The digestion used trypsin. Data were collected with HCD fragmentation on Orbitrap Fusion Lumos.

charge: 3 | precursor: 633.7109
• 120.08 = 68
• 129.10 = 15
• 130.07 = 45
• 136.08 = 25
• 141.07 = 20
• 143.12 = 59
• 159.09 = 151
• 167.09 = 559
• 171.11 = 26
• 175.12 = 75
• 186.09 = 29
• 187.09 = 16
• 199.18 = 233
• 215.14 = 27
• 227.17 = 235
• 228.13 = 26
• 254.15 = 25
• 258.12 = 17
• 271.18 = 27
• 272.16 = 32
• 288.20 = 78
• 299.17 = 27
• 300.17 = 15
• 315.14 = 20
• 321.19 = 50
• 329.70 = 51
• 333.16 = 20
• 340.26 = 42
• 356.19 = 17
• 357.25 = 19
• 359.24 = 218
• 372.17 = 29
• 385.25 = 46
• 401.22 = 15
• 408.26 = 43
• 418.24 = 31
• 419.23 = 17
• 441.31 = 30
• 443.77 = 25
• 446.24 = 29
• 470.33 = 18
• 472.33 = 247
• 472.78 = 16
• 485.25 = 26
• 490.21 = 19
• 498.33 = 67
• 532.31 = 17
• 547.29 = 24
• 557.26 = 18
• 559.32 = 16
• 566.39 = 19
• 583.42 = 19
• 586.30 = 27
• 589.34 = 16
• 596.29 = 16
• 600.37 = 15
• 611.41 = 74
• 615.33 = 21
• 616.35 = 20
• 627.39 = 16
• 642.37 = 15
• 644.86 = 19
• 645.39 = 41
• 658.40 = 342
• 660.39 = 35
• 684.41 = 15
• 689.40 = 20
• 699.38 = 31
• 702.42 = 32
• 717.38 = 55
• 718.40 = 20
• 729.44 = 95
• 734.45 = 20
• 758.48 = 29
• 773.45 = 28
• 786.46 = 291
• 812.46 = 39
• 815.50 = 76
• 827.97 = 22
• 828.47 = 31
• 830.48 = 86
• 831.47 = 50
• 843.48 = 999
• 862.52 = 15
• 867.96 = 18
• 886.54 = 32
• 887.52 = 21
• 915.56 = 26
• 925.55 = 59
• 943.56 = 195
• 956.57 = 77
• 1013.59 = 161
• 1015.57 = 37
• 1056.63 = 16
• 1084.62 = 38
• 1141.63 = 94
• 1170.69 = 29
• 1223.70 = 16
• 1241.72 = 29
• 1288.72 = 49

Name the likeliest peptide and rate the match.
LLITGLFGAGLGGAWLALR, secure

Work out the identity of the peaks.
843.48 is y8, 658.40 is y5, 786.46 is y7, 472.33 is y4, 227.17 is b2, 199.18 is a2, 359.24 is y3, 943.56 is b10, 1013.59 is y10, 159.09 is immonium W, 729.44 is y6, 288.20 is y2, 956.57 is y9, 815.50 is b8, 175.12 is y1, 611.41 is b6, 120.08 is immonium F, 498.33 is b5, 925.55 is b10-H2O, 143.12 is int. GL-CO, 329.70 is y5++, 321.19 is y5-NH3++, 1288.72 is y13, 385.25 is int. LITG, 340.26 is b3, 1084.62 is y11, 272.16 is int. ITG, 886.54 is b9, 828.47 is y17-H2O++ 13C, 441.31 is b4, 758.48 is b7, 1170.69 is b13, 1241.72 is b14, 186.09 is int. GAG, 372.17 is int. GGAW, 271.18 is y2-NH3, 299.17 is int. GAGL, 215.14 is int. IT, 228.13 is int. GLG, 171.11 is int. GL, 915.56 is a10, 254.15 is int. ITG-H2O, 827.97 is y17-H2O++, 333.16 is int. FGAG, 315.14 is int. GAW, 583.42 is a6, 644.86 is y13++, 470.33 is a5, 258.12 is int. AW, 1223.70 is b14-H2O, 300.17 is int. WL

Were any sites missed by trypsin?
No missed cleavages.

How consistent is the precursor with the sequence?
Theoretical m/z 633.7120; mass error -1.7 ppm.

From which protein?
Protein SCO2 homolog, mitochondrial (SCO2, O43819), residues 61 to 79.